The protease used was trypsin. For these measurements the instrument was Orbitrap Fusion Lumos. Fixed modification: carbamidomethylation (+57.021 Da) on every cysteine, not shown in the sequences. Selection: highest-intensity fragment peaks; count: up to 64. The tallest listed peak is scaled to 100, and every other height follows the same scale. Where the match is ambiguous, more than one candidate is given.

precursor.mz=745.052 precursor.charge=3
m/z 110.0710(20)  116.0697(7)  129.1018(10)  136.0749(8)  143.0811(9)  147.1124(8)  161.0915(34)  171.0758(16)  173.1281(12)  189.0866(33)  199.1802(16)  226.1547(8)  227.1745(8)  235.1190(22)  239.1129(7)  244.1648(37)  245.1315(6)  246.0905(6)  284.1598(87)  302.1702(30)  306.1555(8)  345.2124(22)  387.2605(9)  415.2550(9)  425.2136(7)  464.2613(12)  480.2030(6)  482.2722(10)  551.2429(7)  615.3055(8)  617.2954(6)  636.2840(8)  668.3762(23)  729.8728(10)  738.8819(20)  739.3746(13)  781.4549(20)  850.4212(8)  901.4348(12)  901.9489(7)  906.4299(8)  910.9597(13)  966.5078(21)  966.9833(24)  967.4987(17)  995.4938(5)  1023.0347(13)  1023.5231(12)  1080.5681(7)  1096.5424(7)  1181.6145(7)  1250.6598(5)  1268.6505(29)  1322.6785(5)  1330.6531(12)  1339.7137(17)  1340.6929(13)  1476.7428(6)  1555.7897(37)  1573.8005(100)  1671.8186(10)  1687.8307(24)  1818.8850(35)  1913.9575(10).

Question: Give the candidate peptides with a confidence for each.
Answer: TSLIMNPHASTNGQLSVHTPK (almost certain)

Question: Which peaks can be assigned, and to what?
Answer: 1573.8005 y15, 284.1598 b3-H2O, 244.1648 y2, 1555.7897 y15-H2O, 1818.8850 y17, 161.0915 a2, 189.0866 b2, 302.1702 b3, 1268.6505 y12, 1687.8307 y16, 668.3762 y6, 345.2124 y3, 235.1190 int PH, 738.8819 y14²⁺, 110.0710 immonium H, 781.4549 y7, 1339.7137 y13, 199.1802 int LI-CO, 171.0758 b2-H2O, 1023.0347 y19²⁺, 739.3746 p-NH3³⁺, 901.4348 y17-NH3²⁺, 464.2613 y4-H2O, 129.1018 y1-H2O, 729.8728 y14-H2O²⁺, 1913.9575 y18-H2O, 482.2722 y4, 387.2605 a4, 415.2550 b4, 227.1745 int LI, 226.1547 y2-H2O, 306.1555 int PHA, 147.1124 y1, 239.1129 int HT, 425.2136 int SVHT, 1080.5681 y10, 1181.6145 y11, 245.1315 int IM, 246.0905 int MN, 1476.7428 y14, 480.2030 int MNPH, 995.4938 b19²⁺, 1250.6598 y12-H2O, 1322.6785 y13-NH3

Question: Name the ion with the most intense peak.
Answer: The annotation at m/z 1573.8005 is y15, which stands for the last 15 residues (PHASTNGQLSVHTPK), charge 1+.

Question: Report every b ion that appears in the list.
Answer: b2, b3, b4 and b19.

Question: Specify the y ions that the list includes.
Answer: y1, y2, y3, y4, y6, y7, y10, y11, y12, y13, y14, y15, y16, y17 and y19.

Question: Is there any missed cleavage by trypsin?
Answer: Zero missed sites.